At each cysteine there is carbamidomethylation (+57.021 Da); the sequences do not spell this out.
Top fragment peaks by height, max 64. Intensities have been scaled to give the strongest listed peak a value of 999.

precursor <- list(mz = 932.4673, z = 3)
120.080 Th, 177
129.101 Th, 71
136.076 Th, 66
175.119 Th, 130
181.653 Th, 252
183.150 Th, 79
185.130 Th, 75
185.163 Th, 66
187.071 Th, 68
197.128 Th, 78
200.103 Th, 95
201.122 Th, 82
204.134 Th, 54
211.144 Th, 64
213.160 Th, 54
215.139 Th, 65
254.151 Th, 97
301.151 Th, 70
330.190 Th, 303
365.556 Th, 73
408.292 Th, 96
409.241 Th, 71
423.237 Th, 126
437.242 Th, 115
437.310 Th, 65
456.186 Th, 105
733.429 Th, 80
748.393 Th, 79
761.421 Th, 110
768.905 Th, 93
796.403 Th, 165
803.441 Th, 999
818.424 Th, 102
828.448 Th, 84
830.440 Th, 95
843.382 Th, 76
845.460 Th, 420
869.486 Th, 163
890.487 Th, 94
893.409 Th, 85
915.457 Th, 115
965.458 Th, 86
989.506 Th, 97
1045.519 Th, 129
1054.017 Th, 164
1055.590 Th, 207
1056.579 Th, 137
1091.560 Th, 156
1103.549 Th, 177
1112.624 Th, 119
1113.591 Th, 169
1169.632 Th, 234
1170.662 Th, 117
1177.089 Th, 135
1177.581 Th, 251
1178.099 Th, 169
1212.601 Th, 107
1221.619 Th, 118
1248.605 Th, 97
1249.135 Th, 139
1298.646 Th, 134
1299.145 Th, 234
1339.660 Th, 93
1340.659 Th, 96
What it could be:
1. AQTAAFVESALDATLDVADADELFRR [90%]
Chemical formula: C121H191N33O43; Mass error: +1.0 ppm; Share of listed intensity explained: 25%; Backbone bonds with an ion: 9 of 25; Source protein: AAA+ ATPase domain-containing protein (Rv1204c, O05305); Precursor neutral mass: 2794.380 Da; Stretches of unproven order: A1-Q2, S9-D12, A13-R25
Fragment annotation:
  120.080 imm(F)
  175.119 y_1
  200.103 b_2
  301.151 b_3
  796.403 y_14 2+
  818.424 y_6-NH3
  989.506 y_18 2+
  1045.519 y_19-NH3 2+
  1054.017 y_19 2+
  1103.549 y_20 2+
  1177.089 y_21 2+
  1177.581 y_21 2+ isotope
  1212.601 y_22 2+
  1298.646 y_24 2+
  1299.145 y_24 2+ isotope

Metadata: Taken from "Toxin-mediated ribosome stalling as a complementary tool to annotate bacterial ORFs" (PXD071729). The sample analysed here came from Mycobacterium tuberculosis H37Rv. Digestion: trypsin. Mass spectrometer: Orbitrap Eclipse.